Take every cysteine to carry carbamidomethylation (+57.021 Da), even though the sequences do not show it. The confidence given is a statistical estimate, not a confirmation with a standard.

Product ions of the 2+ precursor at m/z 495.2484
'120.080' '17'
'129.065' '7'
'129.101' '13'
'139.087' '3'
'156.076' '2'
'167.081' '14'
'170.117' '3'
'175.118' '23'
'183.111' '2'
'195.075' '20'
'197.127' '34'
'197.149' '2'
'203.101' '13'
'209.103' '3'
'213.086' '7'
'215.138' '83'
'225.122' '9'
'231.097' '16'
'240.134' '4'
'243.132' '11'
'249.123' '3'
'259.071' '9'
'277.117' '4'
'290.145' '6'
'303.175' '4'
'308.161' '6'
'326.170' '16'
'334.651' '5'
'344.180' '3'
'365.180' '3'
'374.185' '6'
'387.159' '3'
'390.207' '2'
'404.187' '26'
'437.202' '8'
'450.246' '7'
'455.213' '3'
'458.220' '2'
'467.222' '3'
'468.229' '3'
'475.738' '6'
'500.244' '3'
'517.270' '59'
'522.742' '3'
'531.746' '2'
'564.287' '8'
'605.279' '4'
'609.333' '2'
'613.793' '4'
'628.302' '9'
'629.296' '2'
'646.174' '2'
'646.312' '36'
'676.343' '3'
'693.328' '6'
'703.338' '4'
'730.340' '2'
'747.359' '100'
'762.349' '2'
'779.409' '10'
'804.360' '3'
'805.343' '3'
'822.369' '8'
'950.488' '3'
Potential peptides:
1. EITELNDR | high
Chemical formula: C40H68N12O17 | Theoretical neutral mass: 988.4825 Da | Precursor error: -0.3 ppm | Intensity explained: 64% | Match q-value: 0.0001 | Neutral mass: 988.482 Da | Stretches of unproven order: E1-I2
Fragment annotation: 175.12 [y1], 203.10 [internal TE-28], 213.09 [internal TE-18], 215.14 [a2], 225.12 [b2-18], 231.10 [internal TE], 243.13 [b2], 290.15 [y2], 326.17 [b3-18], 344.18 [b3], 365.18 [y6-18(2+)], 374.19 [y6(2+)], 387.16 [y3-17], 404.19 [y3], 455.21 [b4-18], 458.22 [internal TELN], 500.24 [y4-17], 517.27 [y4], 628.30 [y5-18], 646.31 [y5], 730.34 [y6-17], 747.36 [y6]

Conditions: The sample is from Caenorhabditis elegans. The sample: material: embryos; treatment: heat stress (26 °C); extract: GFP-Trap immunoprecipitation. Cleavage enzyme: trypsin. Instrument: Orbitrap Exploris 480, HCD.